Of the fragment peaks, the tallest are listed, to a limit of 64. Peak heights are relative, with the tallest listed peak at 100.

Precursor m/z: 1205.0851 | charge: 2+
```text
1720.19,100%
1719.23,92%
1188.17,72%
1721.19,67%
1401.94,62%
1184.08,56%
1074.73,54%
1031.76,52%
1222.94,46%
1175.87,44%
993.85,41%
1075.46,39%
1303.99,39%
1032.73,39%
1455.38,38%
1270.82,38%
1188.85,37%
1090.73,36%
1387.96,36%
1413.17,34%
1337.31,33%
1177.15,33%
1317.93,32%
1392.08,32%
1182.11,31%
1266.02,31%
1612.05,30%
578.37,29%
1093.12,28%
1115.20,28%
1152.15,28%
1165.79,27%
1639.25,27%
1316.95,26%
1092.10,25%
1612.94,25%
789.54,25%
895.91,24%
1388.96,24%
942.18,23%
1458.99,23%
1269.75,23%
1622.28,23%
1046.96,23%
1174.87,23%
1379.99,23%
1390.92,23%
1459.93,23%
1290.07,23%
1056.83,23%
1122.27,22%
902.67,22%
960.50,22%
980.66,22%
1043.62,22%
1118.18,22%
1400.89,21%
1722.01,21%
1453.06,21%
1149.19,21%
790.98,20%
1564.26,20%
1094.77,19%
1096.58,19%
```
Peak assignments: 789.54 y6, 902.67 y7 +I, 1031.76 y8 +E, 1316.95 y11 +DGL, 1387.96 y12 +A, 1458.99 y13 +A, 1719.23 y15 +PY, 1056.83 y18^2 +DDY, 1032.73 y8 M+1, 1388.96 y12 M+1, 1459.93 y13 M+1, 1720.19 y15 M+1
Possible sequences: {"LAIDDYPYAADGLEIWDAIER": 0.99}
Molecular formula: C110H161N25O36
Theoretical neutral mass: 2408.1536 Da
Precursor mass error: +0.8 ppm
Intensity explained: 23%
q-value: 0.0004
Species: Selaginella moellendorffii
Precursor neutral mass: 2408.156 Da

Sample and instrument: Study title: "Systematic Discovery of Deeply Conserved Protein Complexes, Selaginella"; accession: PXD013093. The biological source of the sample is Selaginella moellendorffii. The sample: run type: fraction series; material: green tissue; extract: native protein extract, size exclusion chromatography; fraction: SEC fraction 05. Digest: trypsin. Spectra from Orbitrap Fusion Lumos. The fragment scans are low resolution (about ±0.5 m/z).